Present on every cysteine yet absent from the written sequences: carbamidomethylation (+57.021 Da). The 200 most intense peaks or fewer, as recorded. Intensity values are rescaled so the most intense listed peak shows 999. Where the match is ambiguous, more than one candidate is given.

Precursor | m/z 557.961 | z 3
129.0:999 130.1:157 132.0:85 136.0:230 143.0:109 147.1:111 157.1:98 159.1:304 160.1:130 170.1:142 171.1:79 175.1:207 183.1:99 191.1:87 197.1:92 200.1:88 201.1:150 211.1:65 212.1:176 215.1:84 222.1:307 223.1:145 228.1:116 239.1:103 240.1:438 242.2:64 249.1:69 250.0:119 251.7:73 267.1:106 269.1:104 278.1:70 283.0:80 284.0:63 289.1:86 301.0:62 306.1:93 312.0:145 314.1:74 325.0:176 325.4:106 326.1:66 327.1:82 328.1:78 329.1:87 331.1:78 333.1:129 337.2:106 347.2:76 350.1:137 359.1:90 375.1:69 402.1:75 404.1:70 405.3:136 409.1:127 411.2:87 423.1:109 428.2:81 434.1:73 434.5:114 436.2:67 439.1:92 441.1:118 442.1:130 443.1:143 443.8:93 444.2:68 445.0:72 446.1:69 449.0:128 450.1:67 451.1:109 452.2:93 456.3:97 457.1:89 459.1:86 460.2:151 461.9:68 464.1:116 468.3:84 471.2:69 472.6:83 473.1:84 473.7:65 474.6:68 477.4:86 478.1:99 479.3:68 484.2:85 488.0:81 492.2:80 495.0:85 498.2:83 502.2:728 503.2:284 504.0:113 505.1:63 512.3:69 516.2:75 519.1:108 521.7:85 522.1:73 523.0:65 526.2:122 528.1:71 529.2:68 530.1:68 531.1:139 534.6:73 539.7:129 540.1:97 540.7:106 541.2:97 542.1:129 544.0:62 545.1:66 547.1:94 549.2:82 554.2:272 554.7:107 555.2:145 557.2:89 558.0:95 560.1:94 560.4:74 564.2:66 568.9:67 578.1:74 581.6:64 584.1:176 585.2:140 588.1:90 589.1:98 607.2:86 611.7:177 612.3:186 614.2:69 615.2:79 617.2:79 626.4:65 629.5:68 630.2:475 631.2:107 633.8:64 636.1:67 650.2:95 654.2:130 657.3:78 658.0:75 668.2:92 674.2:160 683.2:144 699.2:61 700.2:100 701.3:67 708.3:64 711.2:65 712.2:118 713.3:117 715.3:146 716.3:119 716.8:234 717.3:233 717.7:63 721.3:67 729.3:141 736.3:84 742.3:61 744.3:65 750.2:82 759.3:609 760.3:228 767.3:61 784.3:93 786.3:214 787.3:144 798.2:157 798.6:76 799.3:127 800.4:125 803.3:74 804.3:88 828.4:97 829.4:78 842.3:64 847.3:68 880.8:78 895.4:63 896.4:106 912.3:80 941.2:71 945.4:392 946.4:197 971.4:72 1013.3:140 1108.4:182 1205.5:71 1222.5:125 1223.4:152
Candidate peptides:
#1 [-17.0265]-QKPLNYWEKPVMR	0.99
Mods: cyclisation to pyroglutamate on the N-terminus | Bond coverage: 10 of 12 | Protein: Methyltransferase type 11 (Tery_2173, Q113B9) | Location: 201-213 | Taxon: Trichodesmium erythraeum | Precursor neutral mass: 1670.861 Da
Annotated peaks: 136.0: imm(Y) | 157.1: y_1-H2O | 159.1: imm(W) | 175.1: y_1 | 212.1: a_2 | 222.1: b_2-H2O | 240.1: b_2 | 289.1: y_2-NH3 | 306.1: y_2 | 337.2: b_3 | 484.2: y_4-H2O | 502.2: y_4 | 503.2: y_4 isotope | 521.7: b_8^2+ | 547.1: b_5-NH3 | 554.7: y_8^2+ | 564.2: b_5 | 611.7: y_9^2+ | 630.2: y_5 | 631.2: y_5 isotope | 668.2: y_10^2+ | 716.8: y_11^2+ | 759.3: y_6 | 760.3: y_6 isotope | 945.4: y_7 | 946.4: y_7 isotope | 1108.4: y_8 | 1222.5: y_9

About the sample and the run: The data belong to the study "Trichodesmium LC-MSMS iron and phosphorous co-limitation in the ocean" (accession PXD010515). Origin (species): Trichodesmium erythraeum IMS101. Experimental condition: strain: IMS101. Protein digestion was performed with trypsin. Mass spectrometer: Orbitrap Fusion. MS2 resolution: low (0.5 m/z tolerance).